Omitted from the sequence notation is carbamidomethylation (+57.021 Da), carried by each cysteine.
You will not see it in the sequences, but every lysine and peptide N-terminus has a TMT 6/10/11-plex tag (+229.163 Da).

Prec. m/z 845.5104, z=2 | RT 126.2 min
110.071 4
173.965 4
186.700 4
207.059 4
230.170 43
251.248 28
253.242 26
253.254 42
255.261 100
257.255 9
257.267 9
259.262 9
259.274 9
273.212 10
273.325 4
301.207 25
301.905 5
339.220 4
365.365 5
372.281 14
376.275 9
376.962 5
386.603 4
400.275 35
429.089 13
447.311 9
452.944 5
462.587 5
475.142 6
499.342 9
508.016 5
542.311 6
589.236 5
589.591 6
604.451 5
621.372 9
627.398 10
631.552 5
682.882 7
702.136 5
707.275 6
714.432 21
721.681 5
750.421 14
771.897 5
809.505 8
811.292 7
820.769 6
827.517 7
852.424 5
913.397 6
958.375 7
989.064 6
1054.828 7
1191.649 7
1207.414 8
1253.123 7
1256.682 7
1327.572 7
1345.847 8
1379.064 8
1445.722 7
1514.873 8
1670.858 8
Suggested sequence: AVVQSLIESSAK (confidence 99%)
Mods: only the fixed ones; Monoisotopic mass: 1689.0078 Da; Mass error: -0.9 ppm; Matched intensity: 32%; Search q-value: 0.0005; Protein: 15-hydroxyprostaglandin dehydrogenase [NAD(+)] (A0A3Q2CIT9); Location: 20-31; Protein's organism: Cyprinodon variegatus; Neutral mass: 1689.006 Da; Stretches of unproven order: none
Fragment matches:
110.071 4 unknown
173.965 4 unknown
186.700 4 unknown
207.059 4 unknown
230.170 43 intact tag
251.248 28 unknown
253.242 26 unknown
253.254 42 unknown
255.261 100 unknown
257.255 9 unknown
257.267 9 unknown
259.262 9 unknown
259.274 9 unknown
273.212 10 a1
273.325 4 unknown
301.207 25 b1
301.905 5 unknown
339.220 4 unknown
365.365 5 unknown
372.281 14 a2
376.275 9 y1
376.962 5 unknown
386.603 4 unknown
400.275 35 b2
429.089 13 unknown
447.311 9 y2
452.944 5 unknown
462.587 5 unknown
475.142 6 unknown
499.342 9 b3
508.016 5 unknown
542.311 6 unknown
589.236 5 unknown
589.591 6 unknown
604.451 5 unknown
621.372 9 y4
627.398 10 b4
631.552 5 unknown
682.882 7 unknown
702.136 5 unknown
707.275 6 unknown
714.432 21 b5
721.681 5 unknown
750.421 14 y5
771.897 5 unknown
809.505 8 b6-H2O
811.292 7 unknown
820.769 6 unknown
827.517 7 b6
852.424 5 unknown
913.397 6 unknown
958.375 7 unknown
989.064 6 unknown
1054.828 7 unknown
1191.649 7 unknown
1207.414 8 unknown
1253.123 7 unknown
1256.682 7 unknown
1327.572 7 unknown
1345.847 8 unknown
1379.064 8 unknown
1445.722 7 unknown
1514.873 8 unknown
1670.858 8 unknown

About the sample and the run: Source organism: Cyprinodon variegatus. Experimental condition: run type: fraction series; material: liver; sex: male; TMT mix: 5 ethinyl estradiol 100 ng/L pools and 5 solvent control (DMSO) pools; time: 7 days exposure. Proteolysis was carried out with trypsin. The instrument used was LTQ Orbitrap Elite.